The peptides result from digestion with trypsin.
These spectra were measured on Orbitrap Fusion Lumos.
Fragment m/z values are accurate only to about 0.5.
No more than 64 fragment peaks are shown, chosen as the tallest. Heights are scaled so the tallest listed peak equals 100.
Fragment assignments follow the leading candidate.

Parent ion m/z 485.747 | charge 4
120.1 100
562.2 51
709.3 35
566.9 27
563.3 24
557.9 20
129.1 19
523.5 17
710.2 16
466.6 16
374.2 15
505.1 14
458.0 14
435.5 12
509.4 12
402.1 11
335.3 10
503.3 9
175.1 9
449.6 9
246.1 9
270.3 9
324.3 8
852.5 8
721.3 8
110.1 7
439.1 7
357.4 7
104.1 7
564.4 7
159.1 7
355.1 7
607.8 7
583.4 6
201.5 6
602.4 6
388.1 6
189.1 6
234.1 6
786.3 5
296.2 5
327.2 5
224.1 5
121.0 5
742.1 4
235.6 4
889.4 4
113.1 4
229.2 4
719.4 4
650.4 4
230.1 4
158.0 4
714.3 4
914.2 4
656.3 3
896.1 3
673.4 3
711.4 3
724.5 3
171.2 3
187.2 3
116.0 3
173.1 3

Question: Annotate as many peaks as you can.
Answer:
175.1 y1 +R
246.1 y2 +A
374.2 y3 +Q
505.1 y4 +M
562.2 y5 +G
709.3 y6 +F
355.1 y6++
673.4 b6
466.6 b9++ +TGT
523.5 b10++ +L
566.9 b11++ +S
158.0 y1-NH3
557.9 b11-H2O++
104.1 M immonium
120.1 F immonium
563.3 y5 isotope
710.2 y6 isotope

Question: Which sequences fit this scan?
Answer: KDDRTGTGTLSVFGMQAR - 0.99